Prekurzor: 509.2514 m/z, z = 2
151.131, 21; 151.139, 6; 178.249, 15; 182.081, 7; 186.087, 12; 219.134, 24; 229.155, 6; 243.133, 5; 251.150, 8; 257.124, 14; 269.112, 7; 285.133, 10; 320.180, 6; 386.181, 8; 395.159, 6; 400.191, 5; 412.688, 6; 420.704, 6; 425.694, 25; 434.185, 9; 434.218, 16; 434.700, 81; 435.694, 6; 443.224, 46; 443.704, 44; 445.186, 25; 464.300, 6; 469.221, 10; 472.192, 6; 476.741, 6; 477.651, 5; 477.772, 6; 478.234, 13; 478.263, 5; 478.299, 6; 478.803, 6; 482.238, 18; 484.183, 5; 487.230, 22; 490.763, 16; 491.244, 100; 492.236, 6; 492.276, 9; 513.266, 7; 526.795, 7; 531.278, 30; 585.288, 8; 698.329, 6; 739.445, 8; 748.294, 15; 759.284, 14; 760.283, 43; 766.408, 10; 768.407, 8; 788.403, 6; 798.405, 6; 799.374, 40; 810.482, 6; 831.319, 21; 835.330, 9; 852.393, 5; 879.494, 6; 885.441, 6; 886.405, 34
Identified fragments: 434.700 = b8-H2O^2, 443.704 = b8^2, 799.374 = b7, 886.405 = b8, 531.278 = y5, 219.134 = y2, 487.230 = b4, 434.218 = y4, 285.133 = b2, 469.221 = b4-H2O, 386.181 = b3, 513.266 = y5-H2O, 320.180 = y3, 698.329 = b6, 400.191 = b7^2
Possible peptides: {"FHTTPNTSL": "99%"}
Mods: none | Elemental formula: C45H68N12O15 | Calculated monoisotopic mass: 1016.4927 Da | Precursor error: -4.4 ppm | Intensity explained: 36% | Cleavages seen: 7 of 8 | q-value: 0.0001 | Neutral mass: 1016.488 Da

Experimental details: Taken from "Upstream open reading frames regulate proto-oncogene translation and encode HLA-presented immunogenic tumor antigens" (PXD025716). The sample was taken from Homo sapiens. Recorded for this sample: material: CD34-enriched hematopoietic progenitor cells from mobilized blood; clinical group: benign (no hematological malignancy); extract: HLA class I peptides (W6/32 immunoaffinity); method: nano-LC-MS/MS, Orbitrap Fusion Lumos, CID, positive. No protease step here; the peptides were measured undigested. For these spectra the fragmentation method was CID.